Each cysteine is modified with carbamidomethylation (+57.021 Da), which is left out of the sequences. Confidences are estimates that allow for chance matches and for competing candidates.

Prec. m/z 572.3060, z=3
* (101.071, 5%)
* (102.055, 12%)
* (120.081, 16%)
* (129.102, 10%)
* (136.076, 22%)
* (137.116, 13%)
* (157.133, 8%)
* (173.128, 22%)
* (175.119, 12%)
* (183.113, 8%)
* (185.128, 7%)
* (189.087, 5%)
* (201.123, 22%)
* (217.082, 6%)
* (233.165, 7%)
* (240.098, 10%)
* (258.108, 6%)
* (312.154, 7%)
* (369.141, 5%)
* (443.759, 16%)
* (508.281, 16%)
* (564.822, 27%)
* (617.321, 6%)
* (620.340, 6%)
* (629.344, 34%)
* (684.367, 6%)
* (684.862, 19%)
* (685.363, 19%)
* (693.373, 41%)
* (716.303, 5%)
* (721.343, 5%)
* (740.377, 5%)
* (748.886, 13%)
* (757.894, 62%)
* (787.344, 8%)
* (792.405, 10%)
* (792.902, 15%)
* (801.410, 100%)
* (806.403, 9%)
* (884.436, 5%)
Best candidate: LSEQELEALELRER, probability 99%
Molecular formula: C72H123N21O27 | Calculated monoisotopic mass: 1713.8897 Da | Share of listed intensity explained: 81% | Bonds covered: 8 of 13 | Protein's organism: Homo sapiens | Precursor neutral mass: 1713.896 Da | Order taken from the database: A8-E13
Assigned peaks:
175.12,y1 +R
443.76,y7^2
508.28,y8^2 +E
564.82,y9^2 +L
629.34,y10^2 +E
693.37,y11^2 +Q
757.89,y12^2 +E
801.41,y13^2 +S
201.12,b2 +LS
685.36,y5-17
620.34,y10-18^2
684.86,y11-17^2
748.89,y12-18^2
792.41,y13-18^2
792.90,y13-17^2
183.11,b2-18
312.15,b3-18
173.13,a2
157.13,int AL-28
185.13,int AL
189.09,int SE-28
217.08,int SE
240.10,int EQ-18
258.11,int EQ
101.07,Q immonium
102.06,E immonium

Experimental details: The specimen is from Homo sapiens. Recorded for this sample: material: prostate tissue, FFPE radical prostatectomy; extract: whole cell protein extract, FASP digest; method: super-SILAC spike-in, SAX fractionation, Q Exactive. Proteolysis was carried out with trypsin. Fragmentation was carried out by HCD.